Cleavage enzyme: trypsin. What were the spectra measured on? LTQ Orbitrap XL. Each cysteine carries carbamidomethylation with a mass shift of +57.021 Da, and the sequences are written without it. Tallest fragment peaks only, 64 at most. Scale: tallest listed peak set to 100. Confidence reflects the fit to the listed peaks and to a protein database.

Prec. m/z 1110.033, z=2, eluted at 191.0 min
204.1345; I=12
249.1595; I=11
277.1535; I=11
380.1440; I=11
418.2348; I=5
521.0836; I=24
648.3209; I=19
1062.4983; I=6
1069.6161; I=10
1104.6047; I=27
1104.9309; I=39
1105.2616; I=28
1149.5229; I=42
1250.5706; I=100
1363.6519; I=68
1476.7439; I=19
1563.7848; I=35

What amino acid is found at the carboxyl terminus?
K = lysine.

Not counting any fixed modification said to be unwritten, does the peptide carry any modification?
None.

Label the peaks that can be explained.
204.13 (y2), 249.16 (a2), 277.15 (b2), 380.14 (YTD internal), 418.23 (y4), 648.32 (y6), 1062.50 (y10), 1149.52 (y11), 1250.57 (y12), 1363.65 (y13), 1476.74 (y14), 1563.78 (y15)

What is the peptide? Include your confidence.
LYTDYSLLTSDDALTEDVGK
Probability: 0.99

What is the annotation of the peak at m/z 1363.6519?
m/z 1363.6519: y13, the last 13 residues (LTSDDALTEDVGK), charge 1+.

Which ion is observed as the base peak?
Ion y12 is the peak at m/z 1250.5706: the last 12 residues (TSDDALTEDVGK), charge 1+.